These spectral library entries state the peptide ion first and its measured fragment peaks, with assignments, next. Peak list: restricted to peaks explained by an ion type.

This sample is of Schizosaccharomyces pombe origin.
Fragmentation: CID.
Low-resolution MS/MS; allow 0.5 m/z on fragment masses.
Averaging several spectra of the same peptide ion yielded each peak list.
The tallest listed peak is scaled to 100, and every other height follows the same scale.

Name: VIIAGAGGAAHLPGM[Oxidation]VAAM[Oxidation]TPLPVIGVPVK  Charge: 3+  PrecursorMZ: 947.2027
343.4	7	y(3)
666.9	4	b(15) 2+
716.4	10	b(16) 2+
751.9	10	b(17) 2+
787.4	10	b(18) 2+
808.5	7	y(8)
856.6	33	y(17) 2+
911.4	27	b(20) 2+
921.5	5	y(9)
1003.5	29	a(12)
1016.5	7	b(22) 2+
1018.5	18	y(10)
1031.4	5	b(12)
1105.5	9	b(24)-H2O 2+
1114.5	16	b(24) 2+
1171.0	12	b(25) 2+
1185.5	18	b(14)
1186.6	17	b(14) isotope
1240.1	41	b(27)-H2O 2+
1249.1	100	b(27) 2+
1319.8	11	y(13)-H2O
1347.4	6	b(29) 2+
1431.9	5	b(16)
1502.7	7	b(17)
1573.8	5	b(18)
Certainty: high, 99%

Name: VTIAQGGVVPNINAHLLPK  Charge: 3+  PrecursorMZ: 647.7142
244.2	3	y(2)
296.2	7	b(3)-H2O
357.3	5	y(3)
385.2	7	b(4)
495.3	7	b(5)-H2O
513.4	12	b(5)
514.4	4	b(5) isotope
552.4	3	b(6)-H2O
559.0	37	y(10) 2+
570.4	4	b(6)
581.2	31	y(17) 3+
607.3	3	y(5)
608.5	25	y(11) 2+
686.6	31	y(13) 2+
708.4	4	b(8)-H2O
715.1	100	y(14) 2+
726.4	4	b(8)
779.2	42	y(15) 2+
807.5	4	b(9)-H2O
814.7	73	y(16) 2+
871.3	72	y(17) 2+
905.6	9	y(8)
1116.6	15	y(10)
1117.6	8	y(10) isotope
Certainty: high, 99%